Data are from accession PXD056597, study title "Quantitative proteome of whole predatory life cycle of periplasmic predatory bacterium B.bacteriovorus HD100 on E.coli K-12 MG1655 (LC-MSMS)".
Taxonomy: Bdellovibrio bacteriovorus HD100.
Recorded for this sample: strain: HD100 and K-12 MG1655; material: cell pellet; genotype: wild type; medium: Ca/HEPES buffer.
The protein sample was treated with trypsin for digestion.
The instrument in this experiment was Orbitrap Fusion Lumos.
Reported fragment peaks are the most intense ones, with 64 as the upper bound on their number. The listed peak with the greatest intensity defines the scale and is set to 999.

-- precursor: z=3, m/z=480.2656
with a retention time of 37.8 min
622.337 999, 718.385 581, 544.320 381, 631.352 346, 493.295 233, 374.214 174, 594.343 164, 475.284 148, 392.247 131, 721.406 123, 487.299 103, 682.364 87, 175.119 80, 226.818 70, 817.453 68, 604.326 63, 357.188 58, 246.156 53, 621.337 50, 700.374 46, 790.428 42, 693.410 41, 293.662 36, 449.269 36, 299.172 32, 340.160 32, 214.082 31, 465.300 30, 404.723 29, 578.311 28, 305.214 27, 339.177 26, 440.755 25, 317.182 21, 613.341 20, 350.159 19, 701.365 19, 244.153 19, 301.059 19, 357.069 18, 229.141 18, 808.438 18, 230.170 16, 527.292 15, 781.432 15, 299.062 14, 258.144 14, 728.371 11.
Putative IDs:
#1 [TMTpro]-STEVSSGIQAR | secure, 99%
PTMs: a TMTpro tag on the N-terminus | Molecular formula: C53[13C]7H104N16[15N]2O22 | Calculated monoisotopic mass: 1437.7748 Da | Precursor error: +0.1 ppm | Cleavages seen: 10 of 10 | Source protein: Propionyl-CoA carboxylase beta chain (pccB, Q6MGR4) | Position in protein: 2-12 | Precursor neutral mass: 1437.775 Da | Order not shown by the fragments: none
Matched peaks:
mz,ion
175.119,y1
244.153,y4(2+)
246.156,y2
258.144,int(SGI)
299.172,int(GIQ)
305.214,whole tag
357.188,y3-NH3
374.214,y3
392.247,b1
465.300,a2
475.284,b2-H2O
487.299,y4
493.295,b2
527.292,y5-NH3
544.320,y5
594.343,a3
604.326,b3-H2O
613.341,y6-H2O
622.337,b3
631.352,y6
693.410,a4
700.374,y7-H2O
718.385,y7
721.406,b4
790.428,b5-H2O
808.438,b5
817.453,y8